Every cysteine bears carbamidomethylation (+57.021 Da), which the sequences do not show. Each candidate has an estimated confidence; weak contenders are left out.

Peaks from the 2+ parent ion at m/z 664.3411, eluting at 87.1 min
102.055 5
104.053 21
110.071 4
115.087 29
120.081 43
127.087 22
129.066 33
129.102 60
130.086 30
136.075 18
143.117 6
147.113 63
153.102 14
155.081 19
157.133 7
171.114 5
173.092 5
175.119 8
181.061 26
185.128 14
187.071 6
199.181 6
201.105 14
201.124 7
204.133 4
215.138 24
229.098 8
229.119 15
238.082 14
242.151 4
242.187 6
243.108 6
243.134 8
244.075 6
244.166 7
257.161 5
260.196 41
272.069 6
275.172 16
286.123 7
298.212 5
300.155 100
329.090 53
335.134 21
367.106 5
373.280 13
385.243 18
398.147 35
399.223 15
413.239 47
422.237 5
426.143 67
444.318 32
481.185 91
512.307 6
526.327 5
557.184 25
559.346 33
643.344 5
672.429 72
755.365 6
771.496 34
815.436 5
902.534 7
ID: [Gln->pyro-Glu]-QCGPMVLDALIK (99%)
Mods: cyclisation to pyroglutamate on the N-terminus | Calculated mass: 1326.6676 Da | Matched intensity: 58% | Bond coverage: 10 of 11 | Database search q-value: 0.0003 | Precursor neutral mass: 1326.668 Da | Residues whose order the peaks leave open: Q1-C2
Annotation: 300.16 internal-LDA; 672.43 y6+; 426.14 b4+; 147.11 y1+; 129.10 y1-H2O+; 329.09 b3+; 413.24 internal-LDAL; 260.20 y2+; 398.15 a4+; 771.50 y7+; 559.35 y5+; 444.32 y4+; 130.09 y1-NH3+; 557.18 b5+; 104.05 imm M; 399.22 internal-VLDA; 373.28 y3+; 286.12 internal-GPM; 902.53 y8+; 244.08 a2+; 242.19 y2-H2O+; 272.07 b2+; 298.21 internal-ALI

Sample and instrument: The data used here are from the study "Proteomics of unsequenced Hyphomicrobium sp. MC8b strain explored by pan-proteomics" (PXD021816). The material is from Hyphomicrobium sp. MC8b. Cell pellets lysed in LDS buffer with bead beating; short SDS-PAGE, single gel band in-gel trypsin digestion; nanoLC C18 90-min gradient on Q Exactive HF, Top20 data-dependent HCD, label-free quantification. Sample conditions: strain: MC8b; material: cells; medium: mineral minimal medium; time: exponential phase; genome: PRJEB40967. Enzyme used for proteolysis: trypsin. For these measurements the instrument was Q Exactive HF.